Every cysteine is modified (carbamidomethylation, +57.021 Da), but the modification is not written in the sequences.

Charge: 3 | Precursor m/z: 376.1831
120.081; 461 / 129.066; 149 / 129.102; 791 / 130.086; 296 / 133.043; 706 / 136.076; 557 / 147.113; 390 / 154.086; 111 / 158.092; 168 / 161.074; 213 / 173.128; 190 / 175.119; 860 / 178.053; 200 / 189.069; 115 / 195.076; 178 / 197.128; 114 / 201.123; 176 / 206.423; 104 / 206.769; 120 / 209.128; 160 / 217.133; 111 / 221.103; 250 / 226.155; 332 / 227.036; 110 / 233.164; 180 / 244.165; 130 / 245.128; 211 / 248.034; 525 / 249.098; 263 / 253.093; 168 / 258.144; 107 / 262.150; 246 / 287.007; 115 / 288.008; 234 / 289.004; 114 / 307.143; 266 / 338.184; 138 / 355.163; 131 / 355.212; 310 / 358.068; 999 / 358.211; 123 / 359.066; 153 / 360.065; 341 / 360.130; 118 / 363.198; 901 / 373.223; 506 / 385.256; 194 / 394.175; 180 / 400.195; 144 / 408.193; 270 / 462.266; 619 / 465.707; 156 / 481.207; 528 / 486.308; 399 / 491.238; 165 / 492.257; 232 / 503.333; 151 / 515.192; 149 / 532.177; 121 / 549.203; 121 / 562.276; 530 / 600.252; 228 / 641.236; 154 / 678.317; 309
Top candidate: KPFICSSCK
Probability correct: 90%
Chemical formula: C48H79N13O14S2
Monoisotopic mass: 1125.5311 Da
Precursor mass error: -3.2 ppm
Matched intensity: 31%
Cleavages seen: 7 of 8
Protein match: Zinc finger protein 840 (ZNF840P, A6NDX5)
Organism: Homo sapiens
Residues whose order the peaks leave open: K1-P2
Assigned peaks:
F immonium 120.08
y1-H2O 129.10
y1-NH3 130.09
C(cam) immonium 133.04
y1 147.11
b2-NH3 209.13
b2 226.16
y2 307.14
b3-H2O 355.21
internal PFI 358.21
b3 373.22
y3 394.18
y4 481.21
b4 486.31
y5 641.24

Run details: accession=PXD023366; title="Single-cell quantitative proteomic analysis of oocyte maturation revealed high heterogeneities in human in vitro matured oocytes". The sample was sourced from Homo sapiens. Recorded for this sample: material: oocyte (single cell); time: metaphase II; treatment: in vitro maturation. Cleavage enzyme: trypsin. Which instrument and fragmentation? Q Exactive HF and HCD.